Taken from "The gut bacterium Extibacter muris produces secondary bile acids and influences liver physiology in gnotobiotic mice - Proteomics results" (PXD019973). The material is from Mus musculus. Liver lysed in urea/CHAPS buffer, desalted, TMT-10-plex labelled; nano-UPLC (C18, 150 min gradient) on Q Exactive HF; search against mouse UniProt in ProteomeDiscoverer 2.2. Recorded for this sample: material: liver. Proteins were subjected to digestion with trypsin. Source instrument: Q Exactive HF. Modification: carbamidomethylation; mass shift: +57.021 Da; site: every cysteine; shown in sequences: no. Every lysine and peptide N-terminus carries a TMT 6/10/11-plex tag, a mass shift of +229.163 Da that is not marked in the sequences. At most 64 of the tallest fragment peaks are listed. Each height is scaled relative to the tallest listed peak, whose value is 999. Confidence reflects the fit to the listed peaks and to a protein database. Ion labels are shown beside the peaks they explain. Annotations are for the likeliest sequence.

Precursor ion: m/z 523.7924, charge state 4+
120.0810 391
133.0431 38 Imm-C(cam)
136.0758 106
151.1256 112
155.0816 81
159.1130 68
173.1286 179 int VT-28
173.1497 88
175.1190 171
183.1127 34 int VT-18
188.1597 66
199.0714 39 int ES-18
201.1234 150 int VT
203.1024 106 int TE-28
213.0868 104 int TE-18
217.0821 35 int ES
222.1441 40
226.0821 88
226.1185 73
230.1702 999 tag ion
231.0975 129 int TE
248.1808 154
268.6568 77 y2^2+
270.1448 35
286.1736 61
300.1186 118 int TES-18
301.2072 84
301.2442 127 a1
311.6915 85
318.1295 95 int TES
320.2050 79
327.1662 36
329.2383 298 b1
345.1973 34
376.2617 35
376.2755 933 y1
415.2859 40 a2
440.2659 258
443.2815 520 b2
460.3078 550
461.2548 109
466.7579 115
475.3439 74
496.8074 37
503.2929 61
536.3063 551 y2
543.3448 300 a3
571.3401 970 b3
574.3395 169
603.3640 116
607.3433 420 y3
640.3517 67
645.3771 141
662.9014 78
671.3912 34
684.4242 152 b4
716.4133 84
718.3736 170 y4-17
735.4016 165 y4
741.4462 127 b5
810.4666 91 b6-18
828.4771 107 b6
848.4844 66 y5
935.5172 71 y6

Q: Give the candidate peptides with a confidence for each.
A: VNQIGSVTESLQACK - 0.85; or VNQIGSVTESIQACK - 0.10
Probably co-isolated: SGSLAAESIFK/3 at m/z 523.31, with b3 461.2548, b4 574.3395, b5 645.3771, b6 716.4133